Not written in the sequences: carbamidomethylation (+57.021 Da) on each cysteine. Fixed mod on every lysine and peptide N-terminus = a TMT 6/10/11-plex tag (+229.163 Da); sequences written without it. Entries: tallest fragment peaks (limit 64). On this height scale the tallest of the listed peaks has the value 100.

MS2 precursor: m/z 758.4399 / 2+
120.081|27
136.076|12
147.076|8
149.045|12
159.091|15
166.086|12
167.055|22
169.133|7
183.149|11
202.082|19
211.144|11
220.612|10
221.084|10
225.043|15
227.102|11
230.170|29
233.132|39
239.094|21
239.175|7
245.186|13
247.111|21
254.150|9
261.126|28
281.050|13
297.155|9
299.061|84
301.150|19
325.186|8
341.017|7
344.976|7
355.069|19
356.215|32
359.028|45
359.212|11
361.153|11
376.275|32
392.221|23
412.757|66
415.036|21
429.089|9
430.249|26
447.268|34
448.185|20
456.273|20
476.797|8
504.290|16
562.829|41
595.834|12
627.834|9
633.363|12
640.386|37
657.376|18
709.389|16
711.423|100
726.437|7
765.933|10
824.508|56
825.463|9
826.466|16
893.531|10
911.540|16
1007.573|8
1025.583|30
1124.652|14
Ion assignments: 711.42 (b5+), 824.51 (b6+), 640.39 (b4+), 1025.58 (b8+), 230.17 (tag ion), 430.25 (b2+), 392.22 (y3+), 448.19 (int(SNVM[Oxidation])), 301.15 (int(SNV)), 911.54 (b7+), 1124.65 (b9+), 245.19 (y2+), 361.15 (int(NVM[Oxidation])), 359.21 (b1+), 893.53 (b7-H2O+), 1007.57 (b8-H2O+), 726.44 (precursor-CH4SO++)
Likeliest peptide: EAPIAISNVM[Oxidation]LL
Reliability: very strong, 99%
Mods: oxidation on M10
Formula: C65[13C]4H119N14[15N]O20S
Precursor mass error: +4.7 ppm
Intensity explained: 32%
Protein match: Large ribosomal subunit protein uL24 (rplX, A0A6P1ZGQ6)
Observed mass: 1514.865 Da
Termini: one end was not made by the enzyme
Stretches of unproven order: P3-I4

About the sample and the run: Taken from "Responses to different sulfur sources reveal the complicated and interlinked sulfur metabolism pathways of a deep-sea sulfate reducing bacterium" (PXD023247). In terms of species, the sample is from Oceanidesulfovibrio marinus. Experimental condition: run type: fraction series; strain: CS1; material: cells. The proteins were cleaved with trypsin. These are HCD spectra acquired on Q Exactive Plus.